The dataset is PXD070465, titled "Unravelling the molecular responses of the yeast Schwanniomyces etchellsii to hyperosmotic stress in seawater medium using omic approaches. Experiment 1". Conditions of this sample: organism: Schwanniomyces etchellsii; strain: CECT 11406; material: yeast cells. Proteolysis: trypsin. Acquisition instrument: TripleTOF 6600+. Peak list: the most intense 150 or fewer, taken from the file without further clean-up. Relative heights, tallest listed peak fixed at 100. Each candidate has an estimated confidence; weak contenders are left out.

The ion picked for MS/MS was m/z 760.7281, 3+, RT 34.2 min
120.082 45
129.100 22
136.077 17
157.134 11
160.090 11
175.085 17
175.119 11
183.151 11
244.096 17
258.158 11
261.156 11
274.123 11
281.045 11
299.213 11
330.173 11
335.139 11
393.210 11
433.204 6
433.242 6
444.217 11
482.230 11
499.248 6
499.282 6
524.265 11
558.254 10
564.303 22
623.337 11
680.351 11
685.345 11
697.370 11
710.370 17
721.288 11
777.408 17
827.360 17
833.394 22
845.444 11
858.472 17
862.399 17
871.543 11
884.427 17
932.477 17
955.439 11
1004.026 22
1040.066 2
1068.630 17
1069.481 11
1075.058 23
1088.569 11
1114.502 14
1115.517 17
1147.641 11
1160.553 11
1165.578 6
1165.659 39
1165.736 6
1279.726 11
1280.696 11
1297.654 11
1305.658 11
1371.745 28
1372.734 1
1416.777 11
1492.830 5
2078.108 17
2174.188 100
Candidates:
#1 MAAFMALQHNPPLPIWSLDK | strong
Elemental formula: C106H162N26O26S2 | Calculated monoisotopic mass: 2279.1595 Da | Bond coverage: 8 of 19 | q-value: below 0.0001 | Stretches of unproven order: F4-Q8, P12-L13, P14-K20
Ion assignments:
120.082 → F immonium
1165.659 → y10+
1075.058 → y19++
1004.026 → y17++
1068.630 → y9+
858.472 → y7+
1115.517 → b10+
2078.108 → y18+
274.123 → b3+
1147.641 → y10-H2O+
1279.726 → y11+
1416.777 → y12+
558.254 → b10++